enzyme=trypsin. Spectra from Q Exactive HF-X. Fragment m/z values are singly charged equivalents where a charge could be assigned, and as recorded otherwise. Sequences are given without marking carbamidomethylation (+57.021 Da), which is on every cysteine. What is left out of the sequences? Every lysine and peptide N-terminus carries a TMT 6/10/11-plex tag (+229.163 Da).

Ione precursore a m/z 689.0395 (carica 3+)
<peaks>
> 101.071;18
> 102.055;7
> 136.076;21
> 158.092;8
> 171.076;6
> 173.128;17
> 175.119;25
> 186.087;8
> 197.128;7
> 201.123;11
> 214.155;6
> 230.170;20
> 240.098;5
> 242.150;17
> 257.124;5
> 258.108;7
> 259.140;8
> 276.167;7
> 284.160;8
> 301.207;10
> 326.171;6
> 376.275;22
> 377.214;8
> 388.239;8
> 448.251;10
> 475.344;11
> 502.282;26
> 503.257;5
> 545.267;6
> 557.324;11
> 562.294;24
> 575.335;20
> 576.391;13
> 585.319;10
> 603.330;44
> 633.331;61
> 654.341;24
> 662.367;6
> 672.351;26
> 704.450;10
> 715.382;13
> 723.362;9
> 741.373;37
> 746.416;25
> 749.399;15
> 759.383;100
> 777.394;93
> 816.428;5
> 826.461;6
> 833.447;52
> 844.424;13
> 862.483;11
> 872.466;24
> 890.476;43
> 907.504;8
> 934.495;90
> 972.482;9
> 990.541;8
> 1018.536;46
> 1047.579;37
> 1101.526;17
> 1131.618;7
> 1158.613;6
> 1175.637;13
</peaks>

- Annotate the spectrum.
  101.071,immonium Q
158.092,y1-17
173.128,internal-SL-28
175.119,y1
186.087,internal-AN
201.123,internal-SL
214.155,internal-LQ-28
230.170,whole tag
242.150,internal-LQ
257.124,internal-ANA
259.140,y2-17
276.167,y2
301.207,b1
377.214,y3
388.239,b2
448.251,y4
502.282,b3
545.267,y5-17
562.294,y5
575.335,a4
585.319,b4-18
603.330,b4
633.331,y6
672.351,b5-18
746.416,y7
749.399,a6
759.383,b6-18
777.394,b6
816.428,y8-17
833.447,y8
862.483,a7
872.466,b7-18
890.476,b7
934.495,y9
990.541,a8
1018.536,b8
1047.579,y10
1131.618,b9
1158.613,y11-17
1175.637,y11

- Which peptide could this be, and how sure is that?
    ASNTSSLQITSIANATTR (prob. 99%)

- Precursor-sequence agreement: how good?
  The m/z calculates to 689.0411, so the error is -2.3 ppm.

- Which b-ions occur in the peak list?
  b1, b2, b3, b4, b6, b7, b8 and b9.